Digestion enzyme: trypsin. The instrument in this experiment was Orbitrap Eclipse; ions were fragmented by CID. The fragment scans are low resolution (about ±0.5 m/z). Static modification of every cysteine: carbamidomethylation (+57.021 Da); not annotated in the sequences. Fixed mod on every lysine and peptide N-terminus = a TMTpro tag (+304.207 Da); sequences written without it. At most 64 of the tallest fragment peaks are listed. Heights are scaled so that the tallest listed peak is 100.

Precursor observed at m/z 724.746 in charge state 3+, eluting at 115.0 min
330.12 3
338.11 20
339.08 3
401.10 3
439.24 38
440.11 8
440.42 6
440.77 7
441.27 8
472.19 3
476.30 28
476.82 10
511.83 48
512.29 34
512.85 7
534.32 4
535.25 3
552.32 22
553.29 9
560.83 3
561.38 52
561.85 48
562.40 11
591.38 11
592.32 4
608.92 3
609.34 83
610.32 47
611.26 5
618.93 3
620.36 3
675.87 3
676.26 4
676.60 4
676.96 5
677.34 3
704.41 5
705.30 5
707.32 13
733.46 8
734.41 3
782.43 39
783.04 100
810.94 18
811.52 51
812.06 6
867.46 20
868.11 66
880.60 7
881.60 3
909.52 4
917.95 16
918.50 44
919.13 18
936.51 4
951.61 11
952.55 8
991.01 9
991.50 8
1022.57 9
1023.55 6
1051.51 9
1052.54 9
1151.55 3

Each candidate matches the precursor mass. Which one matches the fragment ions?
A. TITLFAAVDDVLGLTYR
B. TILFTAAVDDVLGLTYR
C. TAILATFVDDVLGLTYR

A
Matched b and y ions by option: 12 for A, 10 for B and 8 for C.

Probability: 0.99
Matched peaks: 338.11 = y2; 439.24 = y3; 440.11 = y3 iso1; 476.30 = b6^2; 511.83 = b7^2; 534.32 = y4-18; 552.32 = y4; 553.29 = y4 iso1; 561.38 = b8^2; 591.38 = y5-18; 609.34 = y5; 618.93 = b9^2; 620.36 = b3; 704.41 = y6-18; 733.46 = b4; 734.41 = b4 iso1; 782.43 = b12^2; 810.94 = b13^2; 867.46 = b14^2; 880.60 = b5; 881.60 = b5 iso1; 918.50 = b15^2; 936.51 = y8; 951.61 = b6; 952.55 = b6 iso1; 991.01 = b16-18^2 or b16-17^2; 1022.57 = b7; 1023.55 = b7 iso1; 1051.51 = y9